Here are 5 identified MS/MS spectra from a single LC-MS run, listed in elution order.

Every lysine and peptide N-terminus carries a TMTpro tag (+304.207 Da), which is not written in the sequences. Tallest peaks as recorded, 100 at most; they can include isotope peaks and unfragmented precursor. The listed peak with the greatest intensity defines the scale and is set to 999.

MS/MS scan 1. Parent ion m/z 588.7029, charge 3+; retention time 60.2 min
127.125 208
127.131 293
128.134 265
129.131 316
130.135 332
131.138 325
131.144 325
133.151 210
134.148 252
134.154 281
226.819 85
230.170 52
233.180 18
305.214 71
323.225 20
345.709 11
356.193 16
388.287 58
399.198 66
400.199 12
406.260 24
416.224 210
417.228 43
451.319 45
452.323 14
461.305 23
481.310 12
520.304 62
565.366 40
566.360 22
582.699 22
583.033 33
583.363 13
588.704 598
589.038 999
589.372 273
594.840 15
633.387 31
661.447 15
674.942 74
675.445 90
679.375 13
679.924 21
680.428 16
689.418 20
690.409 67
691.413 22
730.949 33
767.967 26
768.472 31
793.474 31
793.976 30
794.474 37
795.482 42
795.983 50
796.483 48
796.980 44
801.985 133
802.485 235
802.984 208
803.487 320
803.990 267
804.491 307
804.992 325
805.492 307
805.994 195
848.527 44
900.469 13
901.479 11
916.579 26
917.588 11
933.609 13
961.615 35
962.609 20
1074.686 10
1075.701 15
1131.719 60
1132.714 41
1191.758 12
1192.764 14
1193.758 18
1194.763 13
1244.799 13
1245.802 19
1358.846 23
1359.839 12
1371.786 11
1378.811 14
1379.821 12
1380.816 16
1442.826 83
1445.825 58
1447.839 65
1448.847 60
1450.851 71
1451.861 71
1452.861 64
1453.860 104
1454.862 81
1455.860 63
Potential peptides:
#1 TNLGLLKPGSR: 99%
PTMs: only the fixed ones
Formula: C66[13C]14H140N18[15N]4O21
Intensity explained: 69%
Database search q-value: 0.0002
Neutral mass: 1763.087 Da
Assigned peaks: 589.038 = prec(3+) M+1, 588.704 = prec(3+), 130.135 = reporter ion, 131.138 = reporter ion, 131.144 = reporter ion, 803.487 = b_5, 129.131 = reporter ion, 804.491 = b_5 M+1, 805.492 = b_5 M+2, 127.131 = reporter ion, 134.154 = reporter ion, 589.372 = prec(3+) M+2, 128.134 = reporter ion, 134.148 = reporter ion, 416.224 = y_4, 133.151 = reporter ion, 127.125 = reporter ion, 675.445 = b_7(2+) M+1, 674.942 = b_7(2+), 305.214 = tag ion, 690.409 = b_4, 399.198 = y_4-NH3, 520.304 = b_2, 1131.719 = y_8, 848.527 = y_5, 417.228 = y_4 M+1, 1132.714 = y_8 M+1, 961.615 = y_6, 583.033 = prec-NH3(3+), 633.387 = b_3, 916.579 = b_6, 406.260 = b_1, 1358.846 = y_10, 582.699 = prec-H2O(3+), 566.360 = y_8(2+), 691.413 = b_4 M+1, 679.924 = y_10(2+), 1245.802 = y_9 M+1, 680.428 = y_10(2+) M+1, 583.363 = prec-NH3(3+) M+1, 1244.799 = y_9, 1359.839 = y_10 M+1, 400.199 = y_4-NH3 M+1, 481.310 = y_6(2+), 917.588 = b_6 M+1, 1074.686 = y_7

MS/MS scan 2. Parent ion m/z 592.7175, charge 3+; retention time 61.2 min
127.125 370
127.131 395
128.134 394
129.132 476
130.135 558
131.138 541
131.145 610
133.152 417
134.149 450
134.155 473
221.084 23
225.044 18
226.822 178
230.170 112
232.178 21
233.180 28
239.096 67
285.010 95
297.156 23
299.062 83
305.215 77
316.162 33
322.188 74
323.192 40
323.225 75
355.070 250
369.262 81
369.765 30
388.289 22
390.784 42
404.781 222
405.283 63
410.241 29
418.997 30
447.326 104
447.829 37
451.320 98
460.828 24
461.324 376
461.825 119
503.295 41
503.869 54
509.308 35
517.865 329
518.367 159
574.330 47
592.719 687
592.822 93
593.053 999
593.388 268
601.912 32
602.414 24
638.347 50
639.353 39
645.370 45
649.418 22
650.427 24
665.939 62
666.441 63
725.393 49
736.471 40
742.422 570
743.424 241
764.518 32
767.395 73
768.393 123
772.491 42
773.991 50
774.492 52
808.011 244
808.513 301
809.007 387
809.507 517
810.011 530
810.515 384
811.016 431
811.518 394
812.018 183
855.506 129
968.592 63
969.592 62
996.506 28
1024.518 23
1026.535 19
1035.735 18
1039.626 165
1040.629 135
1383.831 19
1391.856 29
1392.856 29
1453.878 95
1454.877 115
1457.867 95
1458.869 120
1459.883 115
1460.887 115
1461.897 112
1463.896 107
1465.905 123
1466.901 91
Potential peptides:
#1 KAIIPAAGLGTR: 99%
PTMs: only the fixed ones
Formula: C68[13C]14H144N18[15N]4O20
Intensity explained: 59%
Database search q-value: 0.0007
Neutral mass: 1775.131 Da
Assigned peaks: 593.053 = prec(3+) M+1, 592.719 = prec(3+), 131.145 = reporter ion, 742.422 = y_8, 130.135 = reporter ion, 131.138 = reporter ion, 129.132 = reporter ion, 134.155 = reporter ion, 134.149 = reporter ion, 133.152 = reporter ion, 127.131 = reporter ion, 128.134 = reporter ion, 461.324 = b_3(2+), 127.125 = reporter ion, 517.865 = b_4(2+), 593.388 = prec(3+) M+2, 743.424 = y_8 M+1, 404.781 = b_2(2+), 1039.626 = y_11, 518.367 = b_4(2+) M+1, 1040.629 = y_11 M+1, 855.506 = y_9, 461.825 = b_3(2+) M+1, 369.262 = b_1(2+), 305.215 = tag ion, 405.283 = b_2(2+) M+1, 666.441 = b_8(2+) M+1, 968.592 = y_10, 969.592 = y_10 M+1, 665.939 = b_8(2+), 725.393 = y_8-NH3, 574.330 = y_6, 645.370 = y_7, 503.295 = y_5, 316.162 = y_3-NH3, 601.912 = b_6(2+), 369.765 = b_1(2+) M+1, 410.241 = int. PAAGL, 602.414 = b_6(2+) M+1, 297.156 = int. PAAG

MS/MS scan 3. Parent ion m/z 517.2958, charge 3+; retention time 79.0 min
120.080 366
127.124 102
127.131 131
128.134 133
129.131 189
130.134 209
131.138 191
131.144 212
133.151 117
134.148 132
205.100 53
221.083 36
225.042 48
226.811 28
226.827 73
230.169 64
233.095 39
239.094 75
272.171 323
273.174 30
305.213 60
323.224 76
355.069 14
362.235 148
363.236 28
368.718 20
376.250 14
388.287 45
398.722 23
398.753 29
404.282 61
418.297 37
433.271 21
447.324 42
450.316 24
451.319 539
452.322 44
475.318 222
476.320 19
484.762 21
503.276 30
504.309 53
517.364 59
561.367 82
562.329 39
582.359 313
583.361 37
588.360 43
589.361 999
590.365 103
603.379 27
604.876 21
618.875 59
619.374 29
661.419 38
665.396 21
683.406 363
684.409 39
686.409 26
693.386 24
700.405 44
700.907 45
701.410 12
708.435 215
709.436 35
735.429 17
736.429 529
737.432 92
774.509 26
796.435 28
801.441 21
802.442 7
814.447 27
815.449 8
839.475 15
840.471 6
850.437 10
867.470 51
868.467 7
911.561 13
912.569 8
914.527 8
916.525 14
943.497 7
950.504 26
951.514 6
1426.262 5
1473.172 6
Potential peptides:
#1 GLNFMTMK: 99%
PTMs: only the fixed ones
Formula: C57[13C]14H118N12[15N]4O17S2
Intensity explained: 78%
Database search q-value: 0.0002
Neutral mass: 1548.866 Da
Assigned peaks: 589.361 = b_3, 451.319 = y_1, 736.429 = b_4, 120.080 = imm. F, 683.406 = y_3, 582.359 = y_2, 475.318 = b_2, 708.435 = a_4, 131.144 = reporter ion, 130.134 = reporter ion, 131.138 = reporter ion, 129.131 = reporter ion, 362.235 = b_1, 128.134 = reporter ion, 134.148 = reporter ion, 127.131 = reporter ion, 133.151 = reporter ion, 590.365 = b_3 M+1, 127.124 = reporter ion, 737.432 = b_4 M+1, 561.367 = a_3, 305.213 = tag ion, 205.100 = int. MT-CO, 867.470 = b_5, 452.322 = y_1 M+1, 447.324 = a_2, 684.409 = y_3 M+1, 233.095 = int. MT, 583.361 = y_2 M+1, 709.436 = a_4 M+1, 796.435 = y_4-H2O, 363.236 = b_1 M+1, 814.447 = y_4, 950.504 = b_6-H2O, 398.722 = y_4-H2O(2+), 665.396 = y_3-H2O, 476.320 = b_2 M+1, 839.475 = a_5, 850.437 = b_5-NH3, 815.449 = y_4 M+1, 868.467 = b_5 M+1, 943.497 = y_5-H2O, 840.471 = a_5 M+1, 951.514 = b_6-H2O M+1

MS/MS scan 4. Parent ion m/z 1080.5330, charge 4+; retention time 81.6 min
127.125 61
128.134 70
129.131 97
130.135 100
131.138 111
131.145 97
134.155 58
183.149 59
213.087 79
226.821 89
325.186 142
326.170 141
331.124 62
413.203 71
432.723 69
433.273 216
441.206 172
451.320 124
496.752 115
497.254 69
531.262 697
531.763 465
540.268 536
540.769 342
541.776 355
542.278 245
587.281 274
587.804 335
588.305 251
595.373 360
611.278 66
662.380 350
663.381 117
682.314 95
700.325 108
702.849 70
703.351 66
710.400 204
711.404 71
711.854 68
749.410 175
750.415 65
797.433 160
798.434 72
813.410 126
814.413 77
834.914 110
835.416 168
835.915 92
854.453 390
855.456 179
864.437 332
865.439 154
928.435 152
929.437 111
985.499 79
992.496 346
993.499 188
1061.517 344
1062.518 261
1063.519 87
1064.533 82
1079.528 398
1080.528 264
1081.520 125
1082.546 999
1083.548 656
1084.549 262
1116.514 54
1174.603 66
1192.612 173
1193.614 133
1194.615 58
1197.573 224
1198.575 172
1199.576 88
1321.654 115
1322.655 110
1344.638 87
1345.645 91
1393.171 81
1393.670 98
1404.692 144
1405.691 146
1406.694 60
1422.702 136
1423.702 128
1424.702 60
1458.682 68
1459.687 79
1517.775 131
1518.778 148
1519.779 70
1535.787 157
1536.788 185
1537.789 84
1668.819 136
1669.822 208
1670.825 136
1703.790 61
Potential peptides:
#1 QTQSDQSIETLPTGGQSTAIDSTPLNFDPMGSDSGK: 99%
PTMs: only the fixed ones
Formula: C169[13C]14H294N44[15N]4O69S
Intensity explained: 71%
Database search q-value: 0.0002
Neutral mass: 4318.103 Da
Assigned peaks: 1082.546 = y_8, 1083.548 = y_8 M+1, 854.453 = y_6, 595.373 = y_3, 541.776 = y_8(2+), 662.380 = b_3, 992.496 = b_6, 1061.517 = b_7-H2O, 864.437 = b_5, 587.281 = int. PLNFD, 1080.528 = prec(4+), 1084.549 = y_8 M+2, 1062.518 = b_7-H2O M+1, 542.278 = y_8(2+) M+1, 1197.573 = y_9, 433.273 = b_1, 1669.822 = y_13 M+1, 710.400 = y_4, 993.499 = b_6 M+1, 1536.788 = b_11 M+1, 855.456 = y_6 M+1, 749.410 = b_4, 1192.612 = b_8, 1198.575 = y_9 M+1, 441.206 = int. PTGGQ, 835.416 = y_13(2+) M+1, 797.433 = y_5, 1535.787 = b_11, 865.439 = b_5 M+1, 1518.778 = b_11-H2O M+1, 1405.691 = b_10-H2O M+1, 1404.692 = b_10-H2O, 325.186 = int. PLN, 1422.702 = b_10, 1668.819 = y_13, 1670.825 = y_13 M+2, 1193.614 = b_8 M+1, 1517.775 = b_11-H2O, 1423.702 = b_10 M+1, 451.320 = y_1, 663.381 = b_3 M+1, 1321.654 = b_9, 131.138 = reporter ion, 1322.655 = b_9 M+1, 834.914 = y_13(2+), 130.135 = reporter ion, 131.145 = reporter ion, 129.131 = reporter ion, 835.915 = y_13(2+) M+2, 1345.645 = y_10 M+1, 1199.576 = y_9 M+2, 1063.519 = b_7-H2O M+2, 1344.638 = y_10, 1537.789 = b_11 M+2, 985.499 = y_7, 213.087 = int. DP, 1459.687 = y_11 M+1, 798.434 = y_5 M+1, 711.404 = y_4 M+1, 128.134 = reporter ion, 1519.779 = b_11-H2O M+2, 1458.682 = y_11, 1174.603 = b_8-H2O, 750.415 = b_4 M+1, 331.124 = int. QSD, 127.125 = reporter ion, 1424.702 = b_10 M+2, 1406.694 = b_10-H2O M+2, 134.155 = reporter ion, 1194.615 = b_8 M+2

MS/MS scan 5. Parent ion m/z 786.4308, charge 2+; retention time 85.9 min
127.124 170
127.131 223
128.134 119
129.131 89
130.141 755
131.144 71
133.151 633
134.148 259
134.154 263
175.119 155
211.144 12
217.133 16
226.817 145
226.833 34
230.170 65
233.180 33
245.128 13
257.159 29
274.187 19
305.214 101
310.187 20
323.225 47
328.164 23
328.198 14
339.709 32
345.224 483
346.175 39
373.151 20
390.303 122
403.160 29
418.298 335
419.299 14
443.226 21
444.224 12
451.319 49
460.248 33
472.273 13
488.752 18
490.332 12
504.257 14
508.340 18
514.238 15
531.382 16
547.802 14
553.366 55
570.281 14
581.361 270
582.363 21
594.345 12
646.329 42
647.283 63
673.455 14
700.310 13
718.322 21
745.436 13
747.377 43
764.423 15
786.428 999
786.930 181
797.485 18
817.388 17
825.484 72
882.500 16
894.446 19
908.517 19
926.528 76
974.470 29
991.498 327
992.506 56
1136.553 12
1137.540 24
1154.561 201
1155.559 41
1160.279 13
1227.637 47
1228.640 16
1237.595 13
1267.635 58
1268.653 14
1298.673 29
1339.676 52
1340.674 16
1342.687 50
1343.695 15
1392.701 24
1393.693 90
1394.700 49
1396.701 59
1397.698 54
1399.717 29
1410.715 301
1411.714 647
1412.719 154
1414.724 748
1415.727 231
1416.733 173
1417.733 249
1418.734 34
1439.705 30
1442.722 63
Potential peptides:
#1 LYPFTWDAVR: 99%
PTMs: only the fixed ones
Formula: C70[13C]7H111N15[15N]2O18
Intensity explained: 64%
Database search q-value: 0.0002
Neutral mass: 1570.847 Da
Assigned peaks: 786.428 = prec(2+), 130.141 = reporter ion, 133.151 = reporter ion, 345.224 = y_3, 418.298 = b_1, 991.498 = y_8, 581.361 = b_2, 134.154 = reporter ion, 134.148 = reporter ion, 127.131 = reporter ion, 1154.561 = y_9, 786.930 = prec(2+) M+1, 127.124 = reporter ion, 175.119 = y_1, 390.303 = a_1, 128.134 = reporter ion, 305.214 = tag ion, 129.131 = reporter ion, 926.528 = b_5, 825.484 = b_4, 131.144 = reporter ion, 647.283 = int. PFTWD, 992.506 = y_8 M+1, 553.366 = a_2, 1227.637 = b_7, 747.377 = y_6, 646.329 = y_5, 1155.559 = y_9 M+1, 346.175 = int. PFT, 460.248 = y_4, 403.160 = int. TWD, 974.470 = y_8-NH3, 1298.673 = b_8, 257.159 = y_2-NH3, 1137.540 = y_9-NH3, 328.164 = int. PFT-H2O, 718.322 = int. PFTWDA, 443.226 = y_4-NH3, 582.363 = b_2 M+1, 373.151 = int. WDA, 908.517 = b_5-H2O, 894.446 = y_7, 274.187 = y_2, 797.485 = a_4, 1228.640 = b_7 M+1, 217.133 = int. PF-CO, 419.299 = b_1 M+1, 328.198 = y_3-NH3, 245.128 = int. PF, 1136.553 = y_9-H2O

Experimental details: The specimen is from Bdellovibrio bacteriovorus HD100. Conditions of this sample: strain: HD100 and K-12 MG1655; material: cell pellet; genotype: wild type; medium: Ca/HEPES buffer. The proteins were cleaved with trypsin. Measured on Orbitrap Fusion Lumos.